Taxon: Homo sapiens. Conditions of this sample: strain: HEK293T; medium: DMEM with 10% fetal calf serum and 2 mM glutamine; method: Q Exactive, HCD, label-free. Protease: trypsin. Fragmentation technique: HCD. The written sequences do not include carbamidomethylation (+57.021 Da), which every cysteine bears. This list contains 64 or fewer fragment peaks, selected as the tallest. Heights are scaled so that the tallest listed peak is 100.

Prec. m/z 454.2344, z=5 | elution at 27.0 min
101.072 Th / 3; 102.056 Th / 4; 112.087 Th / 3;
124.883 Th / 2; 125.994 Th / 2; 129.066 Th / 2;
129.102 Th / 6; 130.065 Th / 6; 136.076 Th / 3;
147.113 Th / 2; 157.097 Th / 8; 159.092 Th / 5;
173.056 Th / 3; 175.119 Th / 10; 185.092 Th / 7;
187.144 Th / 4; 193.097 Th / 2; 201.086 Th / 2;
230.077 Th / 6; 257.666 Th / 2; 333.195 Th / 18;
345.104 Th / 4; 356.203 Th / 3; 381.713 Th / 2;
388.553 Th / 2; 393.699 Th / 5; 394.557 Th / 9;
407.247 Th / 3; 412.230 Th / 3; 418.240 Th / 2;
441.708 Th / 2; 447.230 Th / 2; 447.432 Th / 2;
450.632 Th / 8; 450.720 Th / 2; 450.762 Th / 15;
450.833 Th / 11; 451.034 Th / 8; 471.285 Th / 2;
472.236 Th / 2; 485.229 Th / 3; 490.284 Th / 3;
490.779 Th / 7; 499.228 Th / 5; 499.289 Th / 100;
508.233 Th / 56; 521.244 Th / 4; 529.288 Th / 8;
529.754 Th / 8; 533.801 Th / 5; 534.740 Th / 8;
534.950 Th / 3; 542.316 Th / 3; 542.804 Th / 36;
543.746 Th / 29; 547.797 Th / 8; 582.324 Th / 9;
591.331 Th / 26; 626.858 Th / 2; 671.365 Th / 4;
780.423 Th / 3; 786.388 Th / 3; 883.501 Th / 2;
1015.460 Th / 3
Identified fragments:
102.056 → imm. E
112.087 → imm. R-NH3
157.097 → internal PS-CO
159.092 → imm. W
173.056 → internal DG
175.119 → y1+
185.092 → internal PS
201.086 → internal AE
230.077 → internal DGG
333.195 → y8+++
345.104 → internal DGGD
393.699 → b6++
394.557 → y10+++
407.247 → y6++
418.240 → y11+++
450.632 → precursor-H2O^5
450.720 → b8++
450.762 → y7++
450.833 → precursor-NH3^5
451.034 → precursor-NH3^5 iso1
471.285 → b3+
490.284 → y8-H2O++
490.779 → y8-NH3++
499.228 → b9-H2O++
499.289 → y8++
508.233 → b9++
529.288 → y4+
533.801 → y9-H2O++
542.316 → b4+
542.804 → y9++
582.324 → y10-H2O++
591.331 → y10++
671.365 → b5+
786.388 → b6+
1015.460 → b9+
Suggested sequence: RKWAEDGGDAPSPSKRPWAR, near certain
PTMs: none
Intensity explained: 76%
Bonds covered: 13 of 19
Protein: Prolyl hydroxylase EGLN2 (EGLN2, Q96KS0)
Location: 119-138
Species: Homo sapiens
Precursor neutral mass: 2266.136 Da
Order not fixed by the main ion series: R1-W3, K15-R16, P17-A19